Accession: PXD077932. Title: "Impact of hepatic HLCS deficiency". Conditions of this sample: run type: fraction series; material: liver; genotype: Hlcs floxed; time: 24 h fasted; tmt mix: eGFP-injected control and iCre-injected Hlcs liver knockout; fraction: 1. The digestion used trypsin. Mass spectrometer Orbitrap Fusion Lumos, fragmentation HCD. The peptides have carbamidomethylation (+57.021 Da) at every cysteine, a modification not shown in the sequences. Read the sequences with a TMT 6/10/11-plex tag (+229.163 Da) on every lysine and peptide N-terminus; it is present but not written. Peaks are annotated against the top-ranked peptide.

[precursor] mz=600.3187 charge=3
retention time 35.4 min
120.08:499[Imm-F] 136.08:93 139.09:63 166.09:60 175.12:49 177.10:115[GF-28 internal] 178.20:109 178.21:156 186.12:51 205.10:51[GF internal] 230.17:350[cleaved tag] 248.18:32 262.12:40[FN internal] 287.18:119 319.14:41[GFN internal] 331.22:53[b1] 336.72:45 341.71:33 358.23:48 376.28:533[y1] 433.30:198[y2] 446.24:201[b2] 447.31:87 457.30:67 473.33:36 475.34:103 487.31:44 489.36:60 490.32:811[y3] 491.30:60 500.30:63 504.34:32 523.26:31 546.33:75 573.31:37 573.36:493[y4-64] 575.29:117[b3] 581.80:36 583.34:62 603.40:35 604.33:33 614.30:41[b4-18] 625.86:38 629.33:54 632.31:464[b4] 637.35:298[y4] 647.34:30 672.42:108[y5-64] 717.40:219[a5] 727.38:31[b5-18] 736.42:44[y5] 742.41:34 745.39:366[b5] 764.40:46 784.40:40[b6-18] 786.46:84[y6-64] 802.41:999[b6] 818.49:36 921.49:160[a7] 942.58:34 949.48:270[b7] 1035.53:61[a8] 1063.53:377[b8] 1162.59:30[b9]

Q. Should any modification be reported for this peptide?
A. Yes, it is modified: oxidation on M10.

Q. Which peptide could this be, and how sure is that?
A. TDEGLGFNVM[Oxidation]GGK (confident)